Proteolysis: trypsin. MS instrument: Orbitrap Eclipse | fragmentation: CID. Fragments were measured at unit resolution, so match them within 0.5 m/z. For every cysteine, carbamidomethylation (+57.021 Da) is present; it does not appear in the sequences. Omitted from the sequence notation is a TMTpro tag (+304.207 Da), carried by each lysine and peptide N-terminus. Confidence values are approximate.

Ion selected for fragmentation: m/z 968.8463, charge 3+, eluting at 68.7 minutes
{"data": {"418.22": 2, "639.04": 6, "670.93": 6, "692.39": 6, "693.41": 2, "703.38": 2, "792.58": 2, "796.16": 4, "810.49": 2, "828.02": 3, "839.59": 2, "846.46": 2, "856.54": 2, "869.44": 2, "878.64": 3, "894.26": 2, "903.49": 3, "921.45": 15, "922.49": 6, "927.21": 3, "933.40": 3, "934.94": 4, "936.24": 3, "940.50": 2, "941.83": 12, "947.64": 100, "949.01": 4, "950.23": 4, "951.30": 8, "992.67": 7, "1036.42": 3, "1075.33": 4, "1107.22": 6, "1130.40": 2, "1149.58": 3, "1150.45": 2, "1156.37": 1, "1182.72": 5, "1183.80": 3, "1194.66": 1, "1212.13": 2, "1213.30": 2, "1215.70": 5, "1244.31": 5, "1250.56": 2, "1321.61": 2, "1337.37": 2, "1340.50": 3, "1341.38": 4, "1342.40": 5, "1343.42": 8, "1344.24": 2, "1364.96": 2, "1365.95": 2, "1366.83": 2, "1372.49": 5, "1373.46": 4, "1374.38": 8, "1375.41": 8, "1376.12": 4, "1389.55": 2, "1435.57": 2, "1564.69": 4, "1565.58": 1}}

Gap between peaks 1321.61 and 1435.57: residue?
Observed 113.96, residue mass 114.04, matched to asparagine (N).

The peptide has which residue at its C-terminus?
Arginine [R].

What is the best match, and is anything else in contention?
IVEM(ox)KDENATLDGGDVLFTGR [0.99]

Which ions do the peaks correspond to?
{"b6 2+": 670.93, "y6": 692.39, "y6 isotope": 693.41, "b8 2+": 792.58, "b9 2+": 828.02, "y8-H2O": 846.46, "b10 2+": 878.64, "y9-H2O": 903.49, "y9": 921.45, "y9 isotope": 922.49, "b11 2+": 934.94, "b12 2+": 992.67, "y10": 1036.42, "b15 2+": 1107.22, "y11": 1149.58, "y11 isotope": 1150.45, "b17 2+": 1213.30, "y20 2+": 1244.31, "y13": 1321.61, "b20 2+": 1365.95, "y14": 1435.57, "y15": 1564.69, "y15 isotope": 1565.58}

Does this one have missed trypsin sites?
1 in total, after K5.

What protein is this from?
N(G),N(G)-dimethylarginine dimethylaminohydrolase 1 (DDAH1, O94760), residues 116 to 136.

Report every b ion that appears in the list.
b6, b8, b9, b10, b11, b12, b15, b17 and b20.

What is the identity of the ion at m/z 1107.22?
Peak m/z 1107.22 -> b15 2+: the first 15 residues (IVEMKDENATLDGGD), charge 2+.